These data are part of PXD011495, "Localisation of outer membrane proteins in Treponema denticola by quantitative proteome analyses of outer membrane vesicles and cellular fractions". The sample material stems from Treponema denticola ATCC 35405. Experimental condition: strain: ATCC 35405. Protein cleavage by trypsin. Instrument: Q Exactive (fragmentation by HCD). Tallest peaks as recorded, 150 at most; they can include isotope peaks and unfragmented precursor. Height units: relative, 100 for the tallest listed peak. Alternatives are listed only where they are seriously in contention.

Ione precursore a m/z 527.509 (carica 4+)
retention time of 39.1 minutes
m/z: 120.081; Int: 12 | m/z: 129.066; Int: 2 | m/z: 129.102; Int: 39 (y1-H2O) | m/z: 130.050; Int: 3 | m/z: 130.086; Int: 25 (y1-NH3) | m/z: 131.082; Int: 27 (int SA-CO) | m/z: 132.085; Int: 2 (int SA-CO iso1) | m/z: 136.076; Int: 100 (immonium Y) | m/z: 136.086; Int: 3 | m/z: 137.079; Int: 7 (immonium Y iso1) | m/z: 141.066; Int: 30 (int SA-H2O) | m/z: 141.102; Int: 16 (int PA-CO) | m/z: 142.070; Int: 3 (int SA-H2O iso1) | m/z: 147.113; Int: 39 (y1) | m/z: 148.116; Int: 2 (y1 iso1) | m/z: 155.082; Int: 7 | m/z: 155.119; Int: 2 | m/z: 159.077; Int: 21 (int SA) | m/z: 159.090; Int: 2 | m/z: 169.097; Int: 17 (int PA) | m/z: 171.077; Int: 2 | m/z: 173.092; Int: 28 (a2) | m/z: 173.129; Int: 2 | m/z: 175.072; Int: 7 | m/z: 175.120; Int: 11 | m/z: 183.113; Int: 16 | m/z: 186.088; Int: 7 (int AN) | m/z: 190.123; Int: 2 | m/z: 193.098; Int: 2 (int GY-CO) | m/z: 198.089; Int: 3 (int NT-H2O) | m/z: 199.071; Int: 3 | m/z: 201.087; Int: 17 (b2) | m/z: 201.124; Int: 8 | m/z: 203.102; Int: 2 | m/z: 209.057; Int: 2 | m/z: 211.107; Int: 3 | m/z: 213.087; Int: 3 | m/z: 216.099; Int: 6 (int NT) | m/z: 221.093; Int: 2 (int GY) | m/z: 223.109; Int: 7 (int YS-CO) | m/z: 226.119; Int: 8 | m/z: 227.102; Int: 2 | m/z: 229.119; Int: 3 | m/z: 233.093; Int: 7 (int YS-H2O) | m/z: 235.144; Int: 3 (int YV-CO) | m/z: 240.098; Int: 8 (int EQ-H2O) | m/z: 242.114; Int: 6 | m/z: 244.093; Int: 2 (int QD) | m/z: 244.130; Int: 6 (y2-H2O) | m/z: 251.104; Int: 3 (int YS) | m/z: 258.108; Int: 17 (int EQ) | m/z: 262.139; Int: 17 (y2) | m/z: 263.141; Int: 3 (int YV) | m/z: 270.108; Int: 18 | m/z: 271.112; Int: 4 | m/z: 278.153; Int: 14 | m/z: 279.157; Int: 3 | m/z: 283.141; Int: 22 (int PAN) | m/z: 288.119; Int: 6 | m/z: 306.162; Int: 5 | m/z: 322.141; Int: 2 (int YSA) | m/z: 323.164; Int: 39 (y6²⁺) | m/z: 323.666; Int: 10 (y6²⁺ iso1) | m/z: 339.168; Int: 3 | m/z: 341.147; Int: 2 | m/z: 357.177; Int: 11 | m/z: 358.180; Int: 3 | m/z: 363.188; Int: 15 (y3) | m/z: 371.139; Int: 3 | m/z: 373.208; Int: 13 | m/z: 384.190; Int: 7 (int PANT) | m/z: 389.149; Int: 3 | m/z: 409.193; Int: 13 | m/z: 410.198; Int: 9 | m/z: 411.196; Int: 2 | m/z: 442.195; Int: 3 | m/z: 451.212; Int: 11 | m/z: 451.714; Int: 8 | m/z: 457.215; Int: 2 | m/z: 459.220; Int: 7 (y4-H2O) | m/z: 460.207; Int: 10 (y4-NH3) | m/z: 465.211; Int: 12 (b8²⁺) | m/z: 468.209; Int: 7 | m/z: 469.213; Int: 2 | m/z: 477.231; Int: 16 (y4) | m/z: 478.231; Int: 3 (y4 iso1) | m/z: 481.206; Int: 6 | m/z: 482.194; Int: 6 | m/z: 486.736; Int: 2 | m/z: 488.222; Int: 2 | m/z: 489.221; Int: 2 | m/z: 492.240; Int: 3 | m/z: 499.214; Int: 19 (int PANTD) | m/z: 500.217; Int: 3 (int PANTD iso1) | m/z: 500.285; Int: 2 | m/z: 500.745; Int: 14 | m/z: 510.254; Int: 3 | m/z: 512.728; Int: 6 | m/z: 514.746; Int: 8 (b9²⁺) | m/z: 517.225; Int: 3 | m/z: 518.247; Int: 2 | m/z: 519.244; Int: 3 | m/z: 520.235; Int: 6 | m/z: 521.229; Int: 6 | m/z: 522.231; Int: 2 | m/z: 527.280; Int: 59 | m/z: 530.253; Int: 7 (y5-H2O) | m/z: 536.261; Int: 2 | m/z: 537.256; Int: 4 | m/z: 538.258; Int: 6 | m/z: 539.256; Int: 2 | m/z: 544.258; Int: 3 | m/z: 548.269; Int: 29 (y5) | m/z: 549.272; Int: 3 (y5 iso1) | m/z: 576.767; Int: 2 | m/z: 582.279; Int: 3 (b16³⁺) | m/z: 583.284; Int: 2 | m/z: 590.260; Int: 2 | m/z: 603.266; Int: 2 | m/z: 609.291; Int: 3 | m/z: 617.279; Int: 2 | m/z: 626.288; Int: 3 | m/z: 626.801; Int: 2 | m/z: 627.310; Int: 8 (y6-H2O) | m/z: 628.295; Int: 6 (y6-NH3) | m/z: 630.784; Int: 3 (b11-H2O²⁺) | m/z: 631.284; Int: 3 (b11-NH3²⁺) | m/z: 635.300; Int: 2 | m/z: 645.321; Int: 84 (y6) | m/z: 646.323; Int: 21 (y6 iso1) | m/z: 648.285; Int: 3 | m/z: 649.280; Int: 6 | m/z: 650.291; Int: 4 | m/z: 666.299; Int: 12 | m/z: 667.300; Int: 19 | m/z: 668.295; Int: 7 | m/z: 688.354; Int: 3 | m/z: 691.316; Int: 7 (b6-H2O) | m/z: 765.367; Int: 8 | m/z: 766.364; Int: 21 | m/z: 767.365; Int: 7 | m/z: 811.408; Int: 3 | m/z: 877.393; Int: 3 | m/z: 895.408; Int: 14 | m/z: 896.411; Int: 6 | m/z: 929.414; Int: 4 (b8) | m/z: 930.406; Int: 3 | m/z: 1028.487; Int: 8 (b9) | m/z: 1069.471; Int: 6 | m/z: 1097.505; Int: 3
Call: AEQDKHGYVYSAIPANTDK, probability 0.99
Mods: none; Chemical formula: C92H139N25O32; Calculated mass: 2106.0018 Da; Intensity explained: 60%; Cleavages seen: 9 of 18; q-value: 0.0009; Neutral mass: 2106.007 Da; Residues whose order the peaks leave open: A1-E2, Q3-Y8, Y10-I13